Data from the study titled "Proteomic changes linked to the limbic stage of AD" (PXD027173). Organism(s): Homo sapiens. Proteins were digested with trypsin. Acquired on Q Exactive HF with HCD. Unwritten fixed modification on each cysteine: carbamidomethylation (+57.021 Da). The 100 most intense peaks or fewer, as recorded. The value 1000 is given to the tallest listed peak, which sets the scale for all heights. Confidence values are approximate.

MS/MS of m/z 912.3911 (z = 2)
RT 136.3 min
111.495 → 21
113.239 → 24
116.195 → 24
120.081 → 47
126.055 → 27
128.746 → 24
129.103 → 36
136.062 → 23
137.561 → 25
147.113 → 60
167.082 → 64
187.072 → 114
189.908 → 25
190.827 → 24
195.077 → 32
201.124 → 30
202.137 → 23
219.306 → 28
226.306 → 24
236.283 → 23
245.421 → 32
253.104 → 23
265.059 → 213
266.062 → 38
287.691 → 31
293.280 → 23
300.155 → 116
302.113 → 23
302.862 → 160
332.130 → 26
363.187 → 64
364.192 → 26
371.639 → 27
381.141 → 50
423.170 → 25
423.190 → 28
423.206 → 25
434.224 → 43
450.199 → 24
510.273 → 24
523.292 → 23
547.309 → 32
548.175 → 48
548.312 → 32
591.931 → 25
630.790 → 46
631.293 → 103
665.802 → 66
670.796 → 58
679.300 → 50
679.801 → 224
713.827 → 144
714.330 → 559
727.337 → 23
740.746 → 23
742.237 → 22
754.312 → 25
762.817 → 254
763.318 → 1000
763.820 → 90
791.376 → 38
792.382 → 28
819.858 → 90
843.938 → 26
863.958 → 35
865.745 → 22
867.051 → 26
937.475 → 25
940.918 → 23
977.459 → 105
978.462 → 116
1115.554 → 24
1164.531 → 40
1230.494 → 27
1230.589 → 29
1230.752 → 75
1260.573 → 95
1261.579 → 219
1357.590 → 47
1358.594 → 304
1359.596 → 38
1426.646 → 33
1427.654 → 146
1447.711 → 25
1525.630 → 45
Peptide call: DALPS[Phospho]PGEWEDLASEK [99%]
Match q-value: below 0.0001 | Protein match: Isoform 2 of Nuclear receptor coactivator 7 (NCOA7, Q8NI08-2) | Position in protein: 291-306 | Taxon: Homo sapiens
Labelled peaks: y13 2+ at 762.817, y13-H3PO4 2+ at 713.827, y8 13C at 978.462, b3 at 300.155, b2 at 187.072, y8 at 977.459, y11 at 1260.573, y3 at 363.187, y1 at 147.113, y11 2+ at 630.790, y4 at 434.224, y7 at 791.376, y1-H2O at 129.103, y13-H3PO4 at 1426.646, y5 at 547.309, y7 13C at 792.382, y3 13C at 364.192